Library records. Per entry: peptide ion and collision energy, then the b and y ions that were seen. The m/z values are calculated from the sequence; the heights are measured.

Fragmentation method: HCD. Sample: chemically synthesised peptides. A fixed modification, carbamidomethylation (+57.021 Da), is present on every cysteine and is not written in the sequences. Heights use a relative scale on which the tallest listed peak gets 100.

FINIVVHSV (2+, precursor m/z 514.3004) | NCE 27
118.09 6 y1
205.12 5 y2
261.16 37 b2
327.20 8 y6²⁺
342.18 34 y3
375.20 32 b3
384.22 1 y7²⁺
412.24 2 b7²⁺
440.77 3 y8²⁺
441.25 18 y4
455.76 2 b8²⁺
488.29 8 b4
540.31 36 y5
587.36 2 b5
653.40 19 y6
686.42 2 b6
767.44 100 y7
880.53 7 y8

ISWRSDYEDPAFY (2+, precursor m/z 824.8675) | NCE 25
182.08 14 y1
201.12 3 b2
329.15 98 y2
400.19 2 y3
497.24 49 y4
543.30 5 b4
576.75 18 b9²⁺
612.27 9 y5
625.28 34 b10²⁺
660.80 64 b11²⁺
734.33 37 b12²⁺
741.31 1 y6
745.36 7 b6
908.43 7 b7
1037.47 23 b8
1152.50 86 b9
1249.55 3 b10
1320.59 100 b11
1467.65 7 b12

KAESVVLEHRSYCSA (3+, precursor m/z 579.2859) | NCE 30
177.09 63 y2
200.14 8 b2
258.14 1 b5²⁺
307.68 2 b6²⁺
329.18 8 b3
337.12 24 y3
364.22 2 b7²⁺
416.21 5 b4
440.69 32 y7²⁺
497.27 14 b9²⁺
500.18 1 y4
515.28 38 b5
561.75 15 y9²⁺
575.32 16 b10²⁺
587.21 2 y5
611.29 14 y10²⁺
614.35 49 b6
618.84 11 b11²⁺
660.82 6 y11²⁺
700.37 30 b12²⁺
704.34 24 y12²⁺
727.43 19 b7
743.31 26 y6
768.86 49 y13²⁺
780.39 47 b13²⁺
804.38 100 y14²⁺
823.90 11 b14²⁺
856.48 14 b8
880.37 42 y7
1009.42 31 y8
1122.50 22 y9
1221.57 8 y10

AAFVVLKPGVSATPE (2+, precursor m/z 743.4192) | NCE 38
143.08 3 b2
148.06 2 y1
245.11 100 y2
290.15 33 b3
346.16 5 y3
389.22 30 b4
488.29 11 b5
601.37 2 b6
729.47 1 b7
757.37 2 y8
826.52 1 b8
883.54 1 b9
885.47 1 y9
982.61 1 b10
998.55 1 y10
1097.62 1 y11
1140.68 1 b12
1196.69 1 y12
1241.73 1 b13

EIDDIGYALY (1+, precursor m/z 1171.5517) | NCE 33
182.08 5 y1
243.13 34 b2
295.17 19 y2
358.16 14 b3
366.20 3 y3
473.19 100 b4
529.27 1 y4
586.27 11 b5
643.29 20 b6
806.36 11 b7
877.39 10 b8
990.48 1 b9

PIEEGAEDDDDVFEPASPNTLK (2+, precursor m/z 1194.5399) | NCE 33
147.11 4 y1
211.14 26 b2
260.20 4 y2
340.19 29 b3
361.24 6 y3
469.23 16 b4
526.25 6 b5
572.34 73 y5
597.29 9 b6
659.37 25 y6
726.33 7 b7
730.41 6 y7
827.46 100 y8
841.36 7 b8
1071.41 3 b10
1103.57 24 y10
1186.44 8 b11
1202.64 8 y11
1317.67 6 y12
1432.70 5 y13
1547.72 4 y14
1561.62 3 b14
1662.75 4 y15

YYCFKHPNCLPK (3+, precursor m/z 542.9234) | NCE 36
147.11 40 y1
244.17 100 y2
327.13 4 b2
357.25 5 y3
364.69 12 y6²⁺
433.22 5 y7²⁺
631.32 7 y5
650.82 12 y10²⁺
728.38 69 y6
732.35 7 y11²⁺
865.43 21 y7
993.53 4 y8

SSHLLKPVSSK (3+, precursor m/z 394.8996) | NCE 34
147.11 25 y1
175.07 12 b2
234.14 25 y2
259.15 77 y5²⁺
312.13 100 b3
321.18 87 y3
323.20 2 y6²⁺
382.23 7 b7²⁺
420.25 43 y4
425.21 80 b4
431.76 4 b8²⁺
436.28 6 y8²⁺
504.81 12 y9²⁺
517.30 99 y5
538.30 25 b5
548.33 6 y10²⁺
645.39 11 y6
666.39 2 b6
758.48 10 y7
871.56 5 y8

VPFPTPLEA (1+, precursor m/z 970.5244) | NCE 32
197.13 23 b2
219.10 8 y2
332.18 5 y3
344.20 18 b3
429.23 100 y4
441.25 12 b4
530.28 9 y5
542.30 24 b5
627.33 43 y6
639.35 1 b6
752.43 5 b7
774.40 13 y7
871.46 13 y8
881.48 5 b8

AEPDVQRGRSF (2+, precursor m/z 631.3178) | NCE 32
166.09 2 y1
201.09 8 b2
253.12 2 y2
375.70 1 y6²⁺
409.22 1 y3
425.24 54 y7²⁺
466.24 5 y4
482.75 1 y8²⁺
505.26 9 b9²⁺
531.28 100 y9²⁺
548.78 3 b10²⁺
595.80 3 y10²⁺
796.39 2 b7
964.50 1 y8
1061.55 4 y9

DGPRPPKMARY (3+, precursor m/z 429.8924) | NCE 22
173.06 17 b2
182.08 16 y1
213.61 3 b4²⁺
262.13 27 b5²⁺
270.63 19 y4²⁺
310.66 5 b6²⁺
338.18 2 y2
374.71 15 b7²⁺
383.21 5 y6²⁺
409.22 42 y3
426.21 20 b4
431.73 24 y7²⁺
440.23 15 b8²⁺
509.78 7 y8²⁺
523.26 7 b5
540.26 100 y4
558.31 100 y9²⁺
586.82 13 y10²⁺
668.35 10 y5
748.41 10 b7
765.41 2 y6